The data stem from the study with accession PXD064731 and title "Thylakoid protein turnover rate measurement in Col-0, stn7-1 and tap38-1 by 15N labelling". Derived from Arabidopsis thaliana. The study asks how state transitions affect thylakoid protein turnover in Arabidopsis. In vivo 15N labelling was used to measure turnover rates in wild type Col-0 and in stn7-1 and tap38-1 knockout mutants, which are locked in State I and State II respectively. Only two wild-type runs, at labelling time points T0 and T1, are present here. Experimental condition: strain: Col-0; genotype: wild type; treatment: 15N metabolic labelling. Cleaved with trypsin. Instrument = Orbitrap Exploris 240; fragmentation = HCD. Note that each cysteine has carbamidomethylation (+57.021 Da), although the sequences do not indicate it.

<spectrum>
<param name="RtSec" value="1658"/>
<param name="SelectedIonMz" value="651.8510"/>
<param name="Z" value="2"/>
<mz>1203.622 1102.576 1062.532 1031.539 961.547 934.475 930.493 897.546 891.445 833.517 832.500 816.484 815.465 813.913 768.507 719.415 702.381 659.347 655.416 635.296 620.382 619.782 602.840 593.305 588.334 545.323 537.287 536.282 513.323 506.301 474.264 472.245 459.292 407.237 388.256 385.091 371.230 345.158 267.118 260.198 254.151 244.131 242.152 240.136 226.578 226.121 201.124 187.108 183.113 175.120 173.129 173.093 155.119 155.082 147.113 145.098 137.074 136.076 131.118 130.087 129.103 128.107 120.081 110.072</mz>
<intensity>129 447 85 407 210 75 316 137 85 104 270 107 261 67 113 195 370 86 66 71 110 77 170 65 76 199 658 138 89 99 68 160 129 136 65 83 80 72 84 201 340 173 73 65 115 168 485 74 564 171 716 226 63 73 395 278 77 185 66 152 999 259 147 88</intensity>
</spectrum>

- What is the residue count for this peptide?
  It contains 12 residues.

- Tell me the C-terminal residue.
  Lysine (K)

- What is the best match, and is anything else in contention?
  VTATDINEAQLK 99%

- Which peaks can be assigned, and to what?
  y1-H2O (129.103), y1-NH3 (130.087), int TA-CO (145.098), y1 (147.113), int TA-H2O (155.082), int TA (173.093), a2 (173.129), b2-H2O (183.113), b2 (201.124), int QL (242.152), b3-H2O (254.151), y2 (260.198), y3-NH3 (371.230), y3 (388.256), y4 (459.292), y5 (588.334), y11-H2O(2+) (593.305), y6 (702.381), y7 (815.465), y8 (930.493), y9 (1031.539), y10 (1102.576), y11 (1203.622)